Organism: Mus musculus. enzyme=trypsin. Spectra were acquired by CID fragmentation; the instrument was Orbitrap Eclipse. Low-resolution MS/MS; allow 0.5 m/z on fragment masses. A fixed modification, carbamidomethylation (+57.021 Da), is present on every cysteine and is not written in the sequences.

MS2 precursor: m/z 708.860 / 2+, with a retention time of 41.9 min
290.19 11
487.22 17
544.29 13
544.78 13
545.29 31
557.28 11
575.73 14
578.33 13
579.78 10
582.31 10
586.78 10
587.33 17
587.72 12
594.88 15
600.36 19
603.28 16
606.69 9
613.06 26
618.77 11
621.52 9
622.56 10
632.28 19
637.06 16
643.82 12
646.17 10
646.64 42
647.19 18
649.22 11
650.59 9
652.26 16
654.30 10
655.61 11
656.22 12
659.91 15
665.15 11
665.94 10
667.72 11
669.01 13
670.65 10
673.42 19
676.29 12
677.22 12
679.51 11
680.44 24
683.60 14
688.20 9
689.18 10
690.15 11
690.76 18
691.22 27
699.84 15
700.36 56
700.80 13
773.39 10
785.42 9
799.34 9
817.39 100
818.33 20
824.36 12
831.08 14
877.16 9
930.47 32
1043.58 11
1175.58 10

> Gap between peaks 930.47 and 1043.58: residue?
Measured gap 113.11 versus residue mass 113.08: a match to leucine or isoleucine (L/I).

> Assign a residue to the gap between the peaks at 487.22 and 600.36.
For a gap of 113.14, the match is leucine or isoleucine (L/I), with residue mass 113.08.

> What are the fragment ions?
{"290.19": "y(2) +DR", "632.28": "y(5) +NEV", "817.39": "y(7) +GQ", "930.47": "y(8) +L", "1043.58": "y(9) +L", "586.78": "y(10)(2+) +E", "487.22": "b(4)", "600.36": "b(5) +L", "785.42": "b(7) +GQ", "799.34": "y(7)-18", "582.31": "b(5)-18", "699.84": "p-18(2+)", "818.33": "y(7) M+1"}

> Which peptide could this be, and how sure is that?
1. IMELLGQNEVDR 99%

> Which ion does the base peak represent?
You are looking at y(7) at m/z 817.39, which corresponds to the last 7 residues (GQNEVDR), charge 1+.

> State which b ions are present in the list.
b4, b5 and b7.

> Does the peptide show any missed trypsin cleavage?
Zero.

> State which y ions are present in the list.
y2, y5, y7, y8, y9 and y10.